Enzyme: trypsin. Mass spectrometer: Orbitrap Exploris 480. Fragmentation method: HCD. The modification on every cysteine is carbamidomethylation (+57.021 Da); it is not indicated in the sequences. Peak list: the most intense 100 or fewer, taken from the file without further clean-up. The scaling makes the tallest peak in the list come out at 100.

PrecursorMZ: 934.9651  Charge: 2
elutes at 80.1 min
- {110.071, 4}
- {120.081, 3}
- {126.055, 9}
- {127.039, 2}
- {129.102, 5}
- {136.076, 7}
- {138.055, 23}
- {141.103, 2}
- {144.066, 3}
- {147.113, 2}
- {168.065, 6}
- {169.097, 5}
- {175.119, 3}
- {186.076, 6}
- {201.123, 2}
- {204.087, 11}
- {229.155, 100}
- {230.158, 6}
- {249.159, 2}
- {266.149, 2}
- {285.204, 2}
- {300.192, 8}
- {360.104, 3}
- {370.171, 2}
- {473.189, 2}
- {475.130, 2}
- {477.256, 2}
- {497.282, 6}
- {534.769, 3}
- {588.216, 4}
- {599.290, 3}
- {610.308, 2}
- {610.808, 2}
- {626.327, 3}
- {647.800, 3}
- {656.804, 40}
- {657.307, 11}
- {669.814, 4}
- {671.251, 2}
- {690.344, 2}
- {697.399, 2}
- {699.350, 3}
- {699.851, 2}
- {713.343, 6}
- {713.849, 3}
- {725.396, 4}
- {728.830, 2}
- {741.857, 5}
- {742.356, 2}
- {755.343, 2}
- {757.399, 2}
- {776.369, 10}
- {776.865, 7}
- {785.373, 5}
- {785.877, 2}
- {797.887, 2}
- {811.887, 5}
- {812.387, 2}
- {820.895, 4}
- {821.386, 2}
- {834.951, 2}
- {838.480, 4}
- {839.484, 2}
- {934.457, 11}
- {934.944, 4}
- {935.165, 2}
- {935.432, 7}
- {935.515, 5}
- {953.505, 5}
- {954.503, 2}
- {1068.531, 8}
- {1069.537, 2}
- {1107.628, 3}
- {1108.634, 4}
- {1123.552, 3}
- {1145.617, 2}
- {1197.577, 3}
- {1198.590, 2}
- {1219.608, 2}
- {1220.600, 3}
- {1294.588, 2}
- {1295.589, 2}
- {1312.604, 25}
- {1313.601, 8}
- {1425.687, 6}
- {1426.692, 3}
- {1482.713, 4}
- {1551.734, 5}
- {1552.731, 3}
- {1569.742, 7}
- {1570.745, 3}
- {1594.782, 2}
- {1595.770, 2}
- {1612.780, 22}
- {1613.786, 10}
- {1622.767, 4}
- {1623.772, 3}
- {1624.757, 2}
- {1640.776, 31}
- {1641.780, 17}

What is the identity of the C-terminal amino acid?
Leucine or isoleucine, written L/I.

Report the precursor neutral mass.
With 1.00728 as the proton mass, (m/z − 1.00728) × 2 = 1867.916 Da.

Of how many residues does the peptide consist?
17 residues.

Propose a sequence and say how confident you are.
RKPDEVLDDEDIGSAPL, 0.99

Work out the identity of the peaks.
141.10 int. AP-28
169.10 int. AP
229.16 y2
230.16 y2 13C
285.20 b2
300.19 y3
360.10 int. DDE
473.19 int. LDDE
475.13 int. DDED
477.26 b8^2
497.28 b4
534.77 b9^2
599.29 b10^2
626.33 b5
647.80 b11-18^2
656.80 b11^2
657.31 b11^2 13C
697.40 a6
713.34 b12^2
713.85 b12^2 13C
725.40 b6
741.86 b13^2
742.36 b13^2 13C
776.37 b14-18^2
776.87 b14-18^2 13C
785.37 b14^2
785.88 b14^2 13C
811.89 b15-18^2
812.39 b15-18^2 13C
820.90 b15^2
838.48 b7
839.48 b7 13C
953.51 b8
954.50 b8 13C
1068.53 b9
1069.54 b9 13C
1197.58 b10
1198.59 b10 13C
1294.59 b11-18
1295.59 b11-18 13C
1312.60 b11
1313.60 b11 13C
1425.69 b12
1426.69 b12 13C
1482.71 b13
1551.73 b14-18
1552.73 b14-18 13C
1569.74 b14
1570.75 b14 13C
1612.78 a15
1613.79 a15 13C
1622.77 b15-18
1623.77 b15-18 13C
1640.78 b15
1641.78 b15 13C

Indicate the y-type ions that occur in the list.
y2 and y3.